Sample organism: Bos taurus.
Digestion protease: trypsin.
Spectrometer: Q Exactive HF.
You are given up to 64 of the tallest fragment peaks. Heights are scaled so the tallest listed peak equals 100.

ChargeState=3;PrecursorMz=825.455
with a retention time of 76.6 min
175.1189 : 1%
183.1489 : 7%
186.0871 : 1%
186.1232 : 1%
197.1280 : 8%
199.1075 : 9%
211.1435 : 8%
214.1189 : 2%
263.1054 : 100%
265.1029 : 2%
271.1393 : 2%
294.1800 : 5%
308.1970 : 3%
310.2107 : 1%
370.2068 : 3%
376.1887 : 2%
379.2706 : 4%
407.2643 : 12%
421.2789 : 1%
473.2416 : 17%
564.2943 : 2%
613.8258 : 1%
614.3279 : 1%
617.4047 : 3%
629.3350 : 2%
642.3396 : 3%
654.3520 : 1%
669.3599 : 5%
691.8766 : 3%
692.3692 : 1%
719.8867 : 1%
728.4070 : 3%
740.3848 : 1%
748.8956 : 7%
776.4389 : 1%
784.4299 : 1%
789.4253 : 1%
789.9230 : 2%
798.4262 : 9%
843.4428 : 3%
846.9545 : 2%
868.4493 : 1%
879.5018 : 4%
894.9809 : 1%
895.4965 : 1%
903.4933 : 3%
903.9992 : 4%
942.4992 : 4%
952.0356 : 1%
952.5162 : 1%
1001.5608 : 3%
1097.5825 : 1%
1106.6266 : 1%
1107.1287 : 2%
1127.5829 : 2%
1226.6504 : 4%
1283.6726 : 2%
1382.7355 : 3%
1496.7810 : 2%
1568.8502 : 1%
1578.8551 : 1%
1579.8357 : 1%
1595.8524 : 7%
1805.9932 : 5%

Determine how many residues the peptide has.
Length: 23 residues.

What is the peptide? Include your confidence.
KYSHLVDVGQVGVNVPIPVPLPM(+15.99)
How sure: near certain, 98%

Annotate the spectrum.
y2 at 263.11 | y3 at 376.19 | y4 at 473.24 | y6 at 669.36 | y8 at 879.50 | b5 at 629.34 | b6 at 728.41 | b8 at 942.50 | b10 at 1127.58 | b10++ at 564.29 | b11 at 1226.65 | b11++ at 613.83 | b12 at 1283.67 | b12++ at 642.34 | b13 at 1382.74 | b13++ at 691.88 | b14 at 1496.78 | b14++ at 748.90 | b15 at 1595.85 | b15++ at 798.43 | b16++ at 846.95 | b17 at 1805.99 | b17++ at 903.49 | b19++ at 1001.56 | b21++ at 1106.63 | y2-CH4SO at 199.11 | b14-NH3++ at 740.38 | b15-H2O++ at 789.43 | b15-NH3++ at 789.92 | b17-NH3++ at 894.98 | internal-PI-CO at 183.15 | internal-GQ at 186.09 | internal-VN-CO at 186.12 | internal-VP at 197.13 | internal-PI at 211.14 | internal-VN at 214.12 | internal-GVN at 271.14 | internal-PVP at 294.18 | internal-PIP at 308.20 | internal-VPI at 310.21 | internal-VGVN at 370.21 | internal-VPIP at 407.26 | internal-PIPVPL at 617.40 | b11++ isotope at 614.33 | b17++ isotope at 904.00 | b21++ isotope at 1107.13

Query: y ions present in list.
y2, y3, y4, y6 and y8.

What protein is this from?
Methylmalonate-semialdehyde/malonate-semialdehyde dehydrogenase [acylating], mitochondrial (ALDH6A1, Q07536), residues 461 to 483.

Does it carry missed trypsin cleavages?
The count is 1, after K1.

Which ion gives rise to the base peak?
The ion observed at m/z 263.1054 is y2. It represents the last 2 residues (PM), charge 1+.